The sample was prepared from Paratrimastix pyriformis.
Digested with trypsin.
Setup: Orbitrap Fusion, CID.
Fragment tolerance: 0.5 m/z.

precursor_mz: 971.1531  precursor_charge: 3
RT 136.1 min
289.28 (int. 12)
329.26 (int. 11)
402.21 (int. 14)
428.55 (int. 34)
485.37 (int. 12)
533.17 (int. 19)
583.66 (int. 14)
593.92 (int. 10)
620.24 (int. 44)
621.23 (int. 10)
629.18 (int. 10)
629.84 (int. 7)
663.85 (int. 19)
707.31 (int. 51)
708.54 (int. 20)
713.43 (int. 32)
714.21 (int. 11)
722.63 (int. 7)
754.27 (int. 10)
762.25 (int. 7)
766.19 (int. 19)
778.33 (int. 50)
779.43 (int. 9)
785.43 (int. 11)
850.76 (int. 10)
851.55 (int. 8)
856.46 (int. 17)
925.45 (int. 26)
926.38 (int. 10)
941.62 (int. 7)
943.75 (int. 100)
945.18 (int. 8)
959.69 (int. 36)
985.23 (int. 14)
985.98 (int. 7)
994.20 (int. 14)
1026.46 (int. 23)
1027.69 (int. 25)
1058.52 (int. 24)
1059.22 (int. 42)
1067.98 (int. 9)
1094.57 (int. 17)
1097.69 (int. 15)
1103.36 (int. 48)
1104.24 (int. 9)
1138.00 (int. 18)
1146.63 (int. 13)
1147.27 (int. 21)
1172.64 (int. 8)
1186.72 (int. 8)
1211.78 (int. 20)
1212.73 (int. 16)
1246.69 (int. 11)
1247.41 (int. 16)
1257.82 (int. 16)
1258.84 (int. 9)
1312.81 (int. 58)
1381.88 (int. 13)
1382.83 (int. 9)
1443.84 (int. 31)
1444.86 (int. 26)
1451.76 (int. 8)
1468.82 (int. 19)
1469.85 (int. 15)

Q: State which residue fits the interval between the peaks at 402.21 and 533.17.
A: The residue mass of methionine (M) is 131.04, which matches the gap of 130.96.

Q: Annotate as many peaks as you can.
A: 289.28 -> y_2; 329.26 -> b_1; 402.21 -> y_3; 428.55 -> b_2 or b_6^2+; 485.37 -> b_3; 533.17 -> y_4; 620.24 -> y_5; 621.23 -> y_5 isotope; 707.31 -> y_6; 722.63 -> b_12^2+; 766.19 -> b_13^2+; 778.33 -> y_7; 779.43 -> y_7 isotope; 785.43 -> b_14-H2O^2+; 856.46 -> b_6; 925.45 -> y_8; 926.38 -> y_8 isotope; 941.62 -> a_7; 943.75 -> b_17^2+ or y_18^2+; 985.23 -> b_18-H2O^2+; 994.20 -> b_18^2+; 1026.46 -> y_9 or b_8; 1058.52 -> b_19-H2O^2+; 1067.98 -> b_19^2+; 1097.69 -> y_10; 1103.36 -> b_20^2+; 1146.63 -> b_21^2+; 1186.72 -> b_9; 1211.78 -> y_11; 1212.73 -> y_11 isotope; 1246.69 -> b_23-H2O^2+; 1443.84 -> b_12; 1444.86 -> b_12 isotope; 1451.76 -> y_14-NH3; 1468.82 -> y_14; 1469.85 -> y_14 isotope

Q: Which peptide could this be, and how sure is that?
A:
  [TMT6plex]-VVGPNC[Carbamidomethyl]LGC[Carbamidomethyl]ASVSGLNATFASSMINR, 99%

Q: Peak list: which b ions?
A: b1, b3, b6, b9, b12, b13, b18, b19, b20 and b21.

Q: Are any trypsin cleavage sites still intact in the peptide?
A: None present.

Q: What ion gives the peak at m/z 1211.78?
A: m/z 1211.78 is y_11: the last 11 residues (NATFASSMINR), charge 1+.